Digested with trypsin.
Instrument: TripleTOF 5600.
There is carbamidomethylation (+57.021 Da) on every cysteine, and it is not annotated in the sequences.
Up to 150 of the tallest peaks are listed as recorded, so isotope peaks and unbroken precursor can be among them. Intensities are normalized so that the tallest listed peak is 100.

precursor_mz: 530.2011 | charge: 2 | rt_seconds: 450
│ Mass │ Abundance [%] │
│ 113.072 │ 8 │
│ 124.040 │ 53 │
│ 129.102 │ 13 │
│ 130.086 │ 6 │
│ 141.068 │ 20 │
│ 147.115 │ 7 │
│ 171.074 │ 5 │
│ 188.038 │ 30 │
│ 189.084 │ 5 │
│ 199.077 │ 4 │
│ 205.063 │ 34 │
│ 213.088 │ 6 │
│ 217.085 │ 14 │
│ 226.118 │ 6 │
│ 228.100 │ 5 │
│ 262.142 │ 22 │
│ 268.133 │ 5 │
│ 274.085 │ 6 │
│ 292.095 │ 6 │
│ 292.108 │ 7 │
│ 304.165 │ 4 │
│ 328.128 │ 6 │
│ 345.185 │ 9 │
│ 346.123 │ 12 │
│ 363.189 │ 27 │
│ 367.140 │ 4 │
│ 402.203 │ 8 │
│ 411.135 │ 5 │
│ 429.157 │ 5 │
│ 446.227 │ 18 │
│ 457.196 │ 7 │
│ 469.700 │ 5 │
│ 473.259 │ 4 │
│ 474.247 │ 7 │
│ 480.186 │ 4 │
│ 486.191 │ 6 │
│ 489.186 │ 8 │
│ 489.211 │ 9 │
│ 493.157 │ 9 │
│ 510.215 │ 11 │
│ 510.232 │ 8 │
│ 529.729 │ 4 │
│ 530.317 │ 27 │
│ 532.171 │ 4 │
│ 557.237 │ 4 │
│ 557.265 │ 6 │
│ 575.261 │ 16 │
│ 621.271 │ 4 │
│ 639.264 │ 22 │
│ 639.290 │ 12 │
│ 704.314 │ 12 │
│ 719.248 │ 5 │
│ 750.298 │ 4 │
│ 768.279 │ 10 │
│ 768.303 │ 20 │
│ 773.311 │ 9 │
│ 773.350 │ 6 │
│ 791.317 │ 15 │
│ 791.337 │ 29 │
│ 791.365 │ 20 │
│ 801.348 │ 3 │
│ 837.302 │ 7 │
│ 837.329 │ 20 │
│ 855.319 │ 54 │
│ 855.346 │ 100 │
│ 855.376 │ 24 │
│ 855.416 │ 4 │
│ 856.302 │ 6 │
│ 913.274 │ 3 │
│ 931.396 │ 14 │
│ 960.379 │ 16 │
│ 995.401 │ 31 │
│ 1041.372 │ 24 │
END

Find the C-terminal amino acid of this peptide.
K = lysine.

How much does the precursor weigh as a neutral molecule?
By the relation M = (m/z − 1.00728) × 2, M is 1058.388 Da.

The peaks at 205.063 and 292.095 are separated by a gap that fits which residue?
The difference is 87.032, which corresponds to serine (S), residue mass 87.032.

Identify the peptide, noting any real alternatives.
1) GM(+15.99)SEEM(+15.99)TDK (0.99)

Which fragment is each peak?
855.346 y7+, 205.063 b2+, 791.337 y7-CH4SO+, 363.189 y3+, 639.264 y5+, 262.142 y2+, 141.068 b2-CH4SO+, 837.329 y7-H2O+, 768.303 y6+, 446.227 y4-CH4SO+, 575.261 y5-CH4SO+, 129.102 y1-H2O+, 346.123 internal SEE, 704.314 y6-CH4SO+, 510.215 y4+, 345.185 y3-H2O+, 493.157 y8-NH3++, 147.115 y1+, 130.086 y1-NH3+, 292.095 b3+, 274.085 b3-H2O+, 228.100 b3-CH4SO+, 532.171 b5-H2O+, 750.298 y6-H2O+, 621.271 y5-H2O+, 913.274 b8+

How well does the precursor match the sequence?
From the calculated m/z, 530.2021, an error of -1.9 ppm follows.